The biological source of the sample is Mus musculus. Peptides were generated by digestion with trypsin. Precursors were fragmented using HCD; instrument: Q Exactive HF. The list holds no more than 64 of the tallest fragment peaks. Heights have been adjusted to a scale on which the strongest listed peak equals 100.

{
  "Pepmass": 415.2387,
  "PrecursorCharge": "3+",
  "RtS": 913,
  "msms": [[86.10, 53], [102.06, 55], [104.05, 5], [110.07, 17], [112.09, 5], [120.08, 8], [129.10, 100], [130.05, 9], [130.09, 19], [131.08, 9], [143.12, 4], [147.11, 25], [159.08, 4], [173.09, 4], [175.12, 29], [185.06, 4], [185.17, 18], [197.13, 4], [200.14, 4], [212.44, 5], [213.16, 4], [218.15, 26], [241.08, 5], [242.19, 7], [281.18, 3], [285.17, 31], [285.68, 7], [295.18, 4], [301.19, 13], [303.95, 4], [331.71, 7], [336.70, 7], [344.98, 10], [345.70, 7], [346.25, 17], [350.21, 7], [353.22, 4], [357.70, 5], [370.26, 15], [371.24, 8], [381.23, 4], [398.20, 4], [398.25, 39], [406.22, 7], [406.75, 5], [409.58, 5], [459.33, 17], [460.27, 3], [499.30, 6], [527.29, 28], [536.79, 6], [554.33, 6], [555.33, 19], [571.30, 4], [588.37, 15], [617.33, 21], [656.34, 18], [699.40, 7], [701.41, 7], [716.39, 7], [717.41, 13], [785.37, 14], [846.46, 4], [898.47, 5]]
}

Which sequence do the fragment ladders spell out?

The precursor appears at m/z 415.2387 with charge 3+; its neutral mass is 1242.694 Da.

y series (read from the C-terminus; start 19.018, water plus a proton):
y1 147.11: +128.09 = K
y2 218.15: +71.04 = A
y3 346.25: +128.10 = K
y4 459.33: +113.08 = L/I
y5 588.37: +129.04 = E
y6 717.41: +129.04 = E
y7 846.46: +129.05 = E
The last y ion falls 397.24 short of MH+, which corresponds to residues not identified by this step

b ladder, starting at 1.007 for a proton, read from the N-terminus:
b2 285.17: +284.16 = a gap that fits Q + R (order open)
b3 398.25: +113.08 = L/I
b4 527.29: +129.04 = E
b5 656.34: +129.05 = E
b6 785.37: +129.03 = E
b7 898.47: +113.10 = L/I
From: last b ion; to: whole peptide (MH+ - H2O); difference: 327.22 = residues not identified by this step

Together the steps give (284.16 Da)LEEELKAK, with each open stretch written as its mass. Read L as L or I.

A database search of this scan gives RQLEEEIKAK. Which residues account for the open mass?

RQ accounts for the 284.16 gap (calc. 284.160).
The peptide's calculated mass is 1242.693 Da.

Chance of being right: 0.99
Assigned peaks: 86.10 imm L/I; 102.06 imm E; 112.09 imm R-NH3; 129.10 y1-H2O; 130.09 y1-NH3; 147.11 y1; 200.14 y2-H2O; 218.15 y2; 242.19 internal-IK; 285.17 b2; 285.68 y5-H2O(2+); 346.25 y3; 350.21 y6-H2O(2+); 370.26 a3; 381.23 b3-NH3; 398.25 b3; 459.33 y4; 499.30 a4; 527.29 b4; 588.37 y5; 656.34 b5; 717.41 y6; 785.37 b6; 846.46 y7; 898.47 b7